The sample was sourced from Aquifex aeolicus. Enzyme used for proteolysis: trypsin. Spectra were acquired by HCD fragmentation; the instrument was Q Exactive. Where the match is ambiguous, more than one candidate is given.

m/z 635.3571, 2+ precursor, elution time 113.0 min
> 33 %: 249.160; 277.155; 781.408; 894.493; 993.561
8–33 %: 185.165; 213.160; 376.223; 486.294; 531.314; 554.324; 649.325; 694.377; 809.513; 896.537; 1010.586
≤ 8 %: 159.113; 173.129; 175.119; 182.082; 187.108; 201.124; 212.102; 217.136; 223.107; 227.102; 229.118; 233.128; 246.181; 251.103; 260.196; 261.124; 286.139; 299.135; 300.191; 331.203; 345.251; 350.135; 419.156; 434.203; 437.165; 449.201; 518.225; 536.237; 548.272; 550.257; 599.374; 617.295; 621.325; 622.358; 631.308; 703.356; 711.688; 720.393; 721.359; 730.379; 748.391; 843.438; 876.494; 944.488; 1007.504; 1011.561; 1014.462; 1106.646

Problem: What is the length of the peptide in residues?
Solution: Its length is 11 residues.

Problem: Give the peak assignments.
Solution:
246.181 → y2
345.251 → y3
531.314 → y5
694.377 → y6
781.408 → y7
894.493 → y8
993.561 → y9
1106.646 → y10
277.155 → b2
376.223 → b3
249.160 → a2
173.129 → internal LS-CO
185.165 → internal LV-CO
201.124 → internal LS
213.160 → internal LV
223.107 → internal SY-CO
229.118 → internal EV
251.103 → internal SY
286.139 → internal GEV
300.191 → internal VLS
350.135 → internal YGE
437.165 → internal SYGE
449.201 → internal YGEV

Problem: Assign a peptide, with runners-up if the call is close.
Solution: YLVLSYGEVVK 0.99
Probable co-eluting peptide: YPNSPLLPELK, 2+, precursor 635.86. Ions: y2 260.196, b2 261.124, y4 486.294, y5 599.374, y7 809.513, y9 1010.586